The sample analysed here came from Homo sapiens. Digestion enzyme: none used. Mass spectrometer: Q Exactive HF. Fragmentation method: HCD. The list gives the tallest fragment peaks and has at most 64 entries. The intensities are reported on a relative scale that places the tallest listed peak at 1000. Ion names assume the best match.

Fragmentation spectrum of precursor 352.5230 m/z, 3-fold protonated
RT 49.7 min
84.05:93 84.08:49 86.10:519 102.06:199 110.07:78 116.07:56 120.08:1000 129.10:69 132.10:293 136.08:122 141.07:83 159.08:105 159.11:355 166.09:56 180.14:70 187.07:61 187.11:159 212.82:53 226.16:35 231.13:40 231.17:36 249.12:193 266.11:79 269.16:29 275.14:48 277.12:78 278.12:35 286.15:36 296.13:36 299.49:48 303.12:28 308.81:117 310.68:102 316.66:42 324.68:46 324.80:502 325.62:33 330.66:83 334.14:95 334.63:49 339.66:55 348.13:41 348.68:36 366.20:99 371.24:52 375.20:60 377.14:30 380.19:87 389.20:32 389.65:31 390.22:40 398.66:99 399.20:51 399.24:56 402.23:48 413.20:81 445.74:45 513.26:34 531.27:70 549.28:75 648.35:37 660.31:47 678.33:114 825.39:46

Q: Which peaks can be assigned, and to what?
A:
mz,ion
120.08,Imm-F
86.10,Imm-L/I
132.10,y1
102.06,Imm-E
249.12,a2
678.33,b6-H2O
159.08,EG-CO internal
334.14,b3
84.05,Imm-E-H2O
413.20,b7^2+
277.12,b2
110.07,Imm-H
187.07,EG internal
84.08,Imm-K-NH3
825.39,b7
445.74,y8-H2O^2+
390.22,y7^2+
231.17,y2
348.68,b6^2+
226.16,PK internal

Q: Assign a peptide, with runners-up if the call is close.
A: FEGPKHEVL
ID confidence: very high